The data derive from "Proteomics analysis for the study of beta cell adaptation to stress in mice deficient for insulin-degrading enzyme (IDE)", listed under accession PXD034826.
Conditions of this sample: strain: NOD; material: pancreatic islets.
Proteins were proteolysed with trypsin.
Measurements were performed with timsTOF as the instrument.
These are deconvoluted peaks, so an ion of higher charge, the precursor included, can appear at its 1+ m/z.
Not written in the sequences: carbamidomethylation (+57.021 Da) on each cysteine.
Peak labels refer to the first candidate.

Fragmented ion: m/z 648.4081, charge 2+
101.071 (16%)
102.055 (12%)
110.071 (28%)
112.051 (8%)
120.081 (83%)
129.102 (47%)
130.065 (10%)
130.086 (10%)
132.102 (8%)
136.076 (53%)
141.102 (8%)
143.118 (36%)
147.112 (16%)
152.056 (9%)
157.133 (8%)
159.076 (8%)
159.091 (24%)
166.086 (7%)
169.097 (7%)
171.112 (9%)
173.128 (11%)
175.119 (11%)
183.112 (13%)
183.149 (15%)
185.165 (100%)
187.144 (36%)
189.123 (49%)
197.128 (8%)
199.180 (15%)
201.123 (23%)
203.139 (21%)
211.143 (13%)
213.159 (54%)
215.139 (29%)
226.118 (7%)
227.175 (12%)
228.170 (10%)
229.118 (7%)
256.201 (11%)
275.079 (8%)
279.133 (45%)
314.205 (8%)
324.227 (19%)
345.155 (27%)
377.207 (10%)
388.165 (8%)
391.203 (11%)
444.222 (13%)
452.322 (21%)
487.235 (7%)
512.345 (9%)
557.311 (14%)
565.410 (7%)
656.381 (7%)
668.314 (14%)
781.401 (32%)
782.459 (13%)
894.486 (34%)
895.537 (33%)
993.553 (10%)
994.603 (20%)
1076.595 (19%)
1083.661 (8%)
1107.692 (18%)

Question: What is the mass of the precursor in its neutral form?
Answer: Take the m/z, subtract 1.00728, multiply what remains by 2, and you get 1294.802 Da.

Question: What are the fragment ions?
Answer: a_2 (185.17), b_2 (213.16), y_2 (189.12), int TGW (345.16), Imm-W (159.09), int KPII (452.32), b_9 (994.60), int PII (324.23), b_10 (1107.69), b_5 (557.31), int VTGW (444.22), y_2-H2O (171.11), y_5 (512.35), y_10 (1083.66), b_3 (314.21), b_6 (656.38)

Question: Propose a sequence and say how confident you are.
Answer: LVTGWVKPIIIG, 99%

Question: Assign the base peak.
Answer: At m/z 185.165: a_2, corresponding to the first 2 residues (LV), charge 1+, minus CO.

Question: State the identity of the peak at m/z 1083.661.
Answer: The signal at m/z 1083.661 corresponds to y_10, namely the last 10 residues (TGWVKPIIIG), charge 1+.